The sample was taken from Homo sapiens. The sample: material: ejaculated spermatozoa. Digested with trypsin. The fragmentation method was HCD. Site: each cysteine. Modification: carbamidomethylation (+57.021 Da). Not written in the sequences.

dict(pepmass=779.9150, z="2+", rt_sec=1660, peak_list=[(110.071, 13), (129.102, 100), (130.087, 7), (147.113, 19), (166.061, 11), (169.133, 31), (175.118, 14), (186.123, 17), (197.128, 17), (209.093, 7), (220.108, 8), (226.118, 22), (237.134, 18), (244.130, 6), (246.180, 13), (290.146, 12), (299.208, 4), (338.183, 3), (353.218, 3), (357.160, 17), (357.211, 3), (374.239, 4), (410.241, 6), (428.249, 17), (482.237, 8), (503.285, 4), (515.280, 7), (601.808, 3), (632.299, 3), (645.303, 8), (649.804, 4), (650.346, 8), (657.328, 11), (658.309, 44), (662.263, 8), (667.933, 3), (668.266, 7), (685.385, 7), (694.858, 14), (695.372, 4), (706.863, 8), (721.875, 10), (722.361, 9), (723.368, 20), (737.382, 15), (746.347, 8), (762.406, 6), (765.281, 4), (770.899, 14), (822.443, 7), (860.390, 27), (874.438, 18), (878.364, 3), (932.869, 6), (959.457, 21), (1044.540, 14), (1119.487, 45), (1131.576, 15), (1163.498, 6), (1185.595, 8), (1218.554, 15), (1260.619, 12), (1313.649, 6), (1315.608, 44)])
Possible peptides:
1. LGKESGLHSFEQVK (almost certain)
Mods: none; Theoretical neutral mass: 1557.8151 Da; Precursor mass error: +0.2 ppm; Backbone bonds with an ion: 12 of 13; Protein: Long-chain-fatty-acid--CoA ligase 6 (ACSL6, Q9UKU0); Position in protein: 641-654; Species: Homo sapiens; Order not shown by the fragments: G6-L7
Identified fragments: y1 = 147.113, y2 = 246.180, y3 = 374.239, y4 = 503.285, y5 = 650.346, y6 = 737.382, y7 = 874.438, y9 = 1044.540, y10 = 1131.576, y11 = 1260.619, y12 2+ = 694.858, y13 2+ = 723.368, b3 = 299.208, b4 = 428.249, b5 = 515.280, b7 = 685.385, b8 = 822.443, b11 = 1185.595, b12 = 1313.649, b12 2+ = 657.328, b13 2+ = 706.863, y1-H2O = 129.102, y1-NH3 = 130.087, y3-NH3 = 357.211, b4-H2O = 410.241, prec-H2O 2+ = 770.899, int(LHS) = 338.183, Imm-H = 110.071